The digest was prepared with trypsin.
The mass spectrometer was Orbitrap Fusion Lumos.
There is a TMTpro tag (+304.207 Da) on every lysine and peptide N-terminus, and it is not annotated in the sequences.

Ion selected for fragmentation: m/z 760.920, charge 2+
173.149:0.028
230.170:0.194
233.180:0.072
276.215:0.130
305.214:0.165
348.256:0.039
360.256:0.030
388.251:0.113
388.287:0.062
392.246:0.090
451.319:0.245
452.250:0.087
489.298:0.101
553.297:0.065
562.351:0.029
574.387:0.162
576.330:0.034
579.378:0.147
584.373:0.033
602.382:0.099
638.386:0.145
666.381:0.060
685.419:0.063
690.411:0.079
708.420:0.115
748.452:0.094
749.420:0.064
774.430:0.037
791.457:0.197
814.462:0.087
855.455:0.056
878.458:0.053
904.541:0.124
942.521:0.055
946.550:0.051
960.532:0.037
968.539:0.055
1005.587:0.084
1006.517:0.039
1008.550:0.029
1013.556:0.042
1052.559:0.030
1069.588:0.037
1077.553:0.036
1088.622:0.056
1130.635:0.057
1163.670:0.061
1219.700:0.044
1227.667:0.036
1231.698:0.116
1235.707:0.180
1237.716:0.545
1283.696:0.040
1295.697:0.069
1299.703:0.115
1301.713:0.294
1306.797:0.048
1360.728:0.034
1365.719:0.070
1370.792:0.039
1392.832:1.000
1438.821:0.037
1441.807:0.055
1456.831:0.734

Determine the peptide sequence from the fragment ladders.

In neutral form, the 2+ precursor at m/z 760.920 has a mass of 1519.825 Da.

y series from the C-terminal end, starting value H2O + H+ (19.018):
y1 451.319: +432.301 = K(+304.21)
y2 579.378: +128.059 = Q
y3 708.420: +129.042 = E
y4 855.455: +147.035 = M(+15.99)
y5 968.539: +113.084 = L/I
y6 1069.588: +101.049 = T
What is left from the last y ion to MH+: 451.24 = M(+15.99) with the terminal +304.21

Reading the b ions from the N-terminus, with a proton (1.007) as the start:
b1 452.250: +451.243 = M(+15.99) with the terminal +304.21
b2 553.297: +101.047 = T
b3 666.381: +113.084 = L/I

The peptide matched here is M(ox)TIM(ox)EQK; its mass is calculated as 1519.824 Da. Telling L from I takes more than these masses.

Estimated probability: 0.99
Annotation: 305.214 -> tag ion; 451.319 -> y1; 452.250 -> b1; 489.298 -> b2-CH4SO; 553.297 -> b2; 562.351 -> y2-NH3; 579.378 -> y2; 602.382 -> b3-CH4SO; 638.386 -> a3; 666.381 -> b3; 690.411 -> y3-H2O; 708.420 -> y3; 749.420 -> b4-CH4SO; 791.457 -> y4-CH4SO; 855.455 -> y4; 878.458 -> b5-CH4SO; 904.541 -> y5-CH4SO; 968.539 -> y5; 1005.587 -> y6-CH4SO; 1006.517 -> b6-CH4SO; 1052.559 -> y6-NH3; 1069.588 -> y6